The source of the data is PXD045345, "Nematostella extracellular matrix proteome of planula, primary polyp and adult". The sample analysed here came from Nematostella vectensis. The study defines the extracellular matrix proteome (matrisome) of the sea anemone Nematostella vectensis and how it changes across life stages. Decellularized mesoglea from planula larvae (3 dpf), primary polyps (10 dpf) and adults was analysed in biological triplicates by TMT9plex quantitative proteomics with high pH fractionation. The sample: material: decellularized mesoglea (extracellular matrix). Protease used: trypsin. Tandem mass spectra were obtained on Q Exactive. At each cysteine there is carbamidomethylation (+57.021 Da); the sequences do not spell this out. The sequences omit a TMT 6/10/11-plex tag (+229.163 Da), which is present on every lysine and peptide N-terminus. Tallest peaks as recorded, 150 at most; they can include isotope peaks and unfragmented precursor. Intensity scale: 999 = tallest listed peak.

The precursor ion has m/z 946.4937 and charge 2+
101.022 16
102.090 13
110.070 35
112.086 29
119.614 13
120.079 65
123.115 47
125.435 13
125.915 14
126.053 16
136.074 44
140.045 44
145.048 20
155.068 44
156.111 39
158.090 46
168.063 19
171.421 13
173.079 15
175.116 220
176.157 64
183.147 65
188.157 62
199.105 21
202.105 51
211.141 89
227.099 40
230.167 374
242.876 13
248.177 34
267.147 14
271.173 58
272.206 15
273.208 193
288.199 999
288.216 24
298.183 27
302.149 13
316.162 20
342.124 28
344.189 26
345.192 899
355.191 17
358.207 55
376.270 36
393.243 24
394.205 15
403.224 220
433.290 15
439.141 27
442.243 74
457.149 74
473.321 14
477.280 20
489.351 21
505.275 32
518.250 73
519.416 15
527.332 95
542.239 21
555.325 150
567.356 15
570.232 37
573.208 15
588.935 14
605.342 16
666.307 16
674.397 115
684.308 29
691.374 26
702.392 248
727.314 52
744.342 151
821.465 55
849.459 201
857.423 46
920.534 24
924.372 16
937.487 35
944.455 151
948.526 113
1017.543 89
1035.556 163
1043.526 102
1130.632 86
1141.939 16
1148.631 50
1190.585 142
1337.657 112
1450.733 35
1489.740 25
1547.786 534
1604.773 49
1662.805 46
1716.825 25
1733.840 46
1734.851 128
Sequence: DPLFFVSLPEDDLR
P(correct): 0.90
Lower-ranked matches: -
PTMs: only the fixed ones
Formula: C85[13C]4H135N18[15N]O26
Precursor error: -10.7 ppm
Intensity explained: 80%
Bond coverage: 12 of 13
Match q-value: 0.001
From protein: CIDE-N domain-containing protein (NEMVEDRAFT_v1g129698, A7SSA1)
Protein positions: 118-131
Neutral mass: 1890.973 Da
Stretches of unproven order: P9-E10
Ion assignments: {"112.086": "Imm-R-NH3", "120.079": "Imm-F", "158.090": "y1-NH3", "175.116": "y1", "183.147": "int. PL-CO", "199.105": "int. PE-CO", "211.141": "int. PL", "227.099": "int. PE", "230.167": "whole tag", "271.173": "y2-NH3", "288.199": "y2", "342.124": "int. PED", "345.192": "b1", "358.207": "int. PLF", "394.205": "int. FFV", "403.224": "y3", "442.243": "b2", "457.149": "int. PEDD", "505.275": "int. PLFF", "518.250": "y4", "527.332": "a3", "555.325": "b3", "570.232": "int. PEDDL", "674.397": "a4", "691.374": "int. PLFFVS", "702.392": "b4", "727.314": "y6-NH3", "744.342": "y6", "821.465": "a5", "849.459": "b5", "857.423": "y7", "920.534": "a6", "937.487": "precursor-H2O^2+", "944.455": "y8", "948.526": "b6", "1017.543": "b7-H2O", "1035.556": "b7", "1043.526": "y9", "1130.632": "b8-H2O", "1148.631": "b8", "1190.585": "y10", "1337.657": "y11", "1450.733": "y12", "1547.786": "y13", "1604.773": "b12"}